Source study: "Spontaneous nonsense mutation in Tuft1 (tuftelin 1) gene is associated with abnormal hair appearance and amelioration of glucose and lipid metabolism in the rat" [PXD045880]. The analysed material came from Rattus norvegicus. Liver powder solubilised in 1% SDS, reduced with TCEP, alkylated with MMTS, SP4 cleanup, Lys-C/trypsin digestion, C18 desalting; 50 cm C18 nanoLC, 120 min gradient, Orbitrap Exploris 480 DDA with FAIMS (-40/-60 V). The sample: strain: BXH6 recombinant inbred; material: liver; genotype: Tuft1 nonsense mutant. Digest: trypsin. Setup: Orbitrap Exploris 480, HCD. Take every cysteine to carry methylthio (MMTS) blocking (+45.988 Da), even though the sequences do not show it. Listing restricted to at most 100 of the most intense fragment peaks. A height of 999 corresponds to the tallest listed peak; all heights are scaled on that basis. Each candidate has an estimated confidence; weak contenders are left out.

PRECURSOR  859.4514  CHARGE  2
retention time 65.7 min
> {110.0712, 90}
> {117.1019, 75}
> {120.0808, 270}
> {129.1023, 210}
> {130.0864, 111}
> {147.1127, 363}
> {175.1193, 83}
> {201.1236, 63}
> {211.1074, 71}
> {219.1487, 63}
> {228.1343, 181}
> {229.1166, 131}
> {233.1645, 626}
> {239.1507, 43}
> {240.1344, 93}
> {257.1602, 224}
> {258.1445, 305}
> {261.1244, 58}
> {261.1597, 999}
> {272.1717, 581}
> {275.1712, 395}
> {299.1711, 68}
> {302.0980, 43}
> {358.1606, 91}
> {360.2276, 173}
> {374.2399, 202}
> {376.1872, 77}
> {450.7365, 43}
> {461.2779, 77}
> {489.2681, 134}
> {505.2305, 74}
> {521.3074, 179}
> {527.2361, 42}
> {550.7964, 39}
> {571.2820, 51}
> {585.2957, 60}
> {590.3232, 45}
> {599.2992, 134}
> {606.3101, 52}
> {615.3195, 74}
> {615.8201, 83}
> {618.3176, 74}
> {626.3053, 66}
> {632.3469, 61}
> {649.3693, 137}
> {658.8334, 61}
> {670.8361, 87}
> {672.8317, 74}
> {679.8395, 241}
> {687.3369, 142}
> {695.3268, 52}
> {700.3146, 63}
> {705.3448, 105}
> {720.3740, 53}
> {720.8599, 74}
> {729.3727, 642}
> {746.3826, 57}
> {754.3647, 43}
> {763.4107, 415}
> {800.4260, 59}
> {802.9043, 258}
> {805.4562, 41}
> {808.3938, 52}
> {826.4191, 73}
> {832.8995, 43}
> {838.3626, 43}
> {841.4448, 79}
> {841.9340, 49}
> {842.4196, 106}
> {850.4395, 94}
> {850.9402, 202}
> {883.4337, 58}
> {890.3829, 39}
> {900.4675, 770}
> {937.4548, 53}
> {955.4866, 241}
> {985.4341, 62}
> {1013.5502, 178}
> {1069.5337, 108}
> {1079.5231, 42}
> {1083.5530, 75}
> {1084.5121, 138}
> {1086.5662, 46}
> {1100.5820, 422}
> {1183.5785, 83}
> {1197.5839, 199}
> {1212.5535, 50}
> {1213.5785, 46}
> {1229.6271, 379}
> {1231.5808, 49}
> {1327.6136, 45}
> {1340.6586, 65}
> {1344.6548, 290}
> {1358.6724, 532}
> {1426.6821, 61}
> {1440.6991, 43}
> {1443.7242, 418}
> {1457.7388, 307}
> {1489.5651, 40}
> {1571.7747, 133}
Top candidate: LFVEESIHNQFVQK - very high, 99%
Modified residues: none
Intensity explained: 82%
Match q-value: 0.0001
Annotated peaks: y1 147.1127, y2 275.1712, y3 374.2399, y4 521.3074, y5 649.3693, y6 763.4107, y7 900.4675, y7²⁺ 450.7365, y8 1013.5502, y9 1100.5820, y9²⁺ 550.7964, y10 1229.6271, y10²⁺ 615.3195, y11 1358.6724, y11²⁺ 679.8395, y12 1457.7388, y12²⁺ 729.3727, y13²⁺ 802.9043, b2 261.1597, b3 360.2276, b4 489.2681, b5 618.3176, b6 705.3448, b8 955.4866, b9 1069.5337, b10 1197.5839, b10²⁺ 599.2992, b11 1344.6548, b11²⁺ 672.8317, b12 1443.7242, b13 1571.7747, y1-H2O 129.1023, y1-NH3 130.0864, y2-H2O 257.1602, y2-NH3 258.1445, y5-NH3 632.3469, y6-NH3 746.3826, y7-NH3 883.4337, y9-NH3 1083.5530, y10-H2O²⁺ 606.3101, y11-H2O 1340.6586, y11-H2O²⁺ 670.8361, y12-NH3 1440.6991, y12-H2O²⁺ 720.3740, y12-NH3²⁺ 720.8599, b6-H2O 687.3369, b7-H2O 800.4260, a2 233.1645, a4 461.2779, p-H2O²⁺ 850.4395, p-NH3²⁺ 850.9402, int SI 201.1236, int VE-H2O 211.1074, int VQ 228.1343, int VE 229.1166, int VEE 358.1606, int FVE 376.1872, int FVEE 505.2305, int HNQF 527.2361, immonium H 110.0712, immonium F 120.0808, y10²⁺+i 615.8201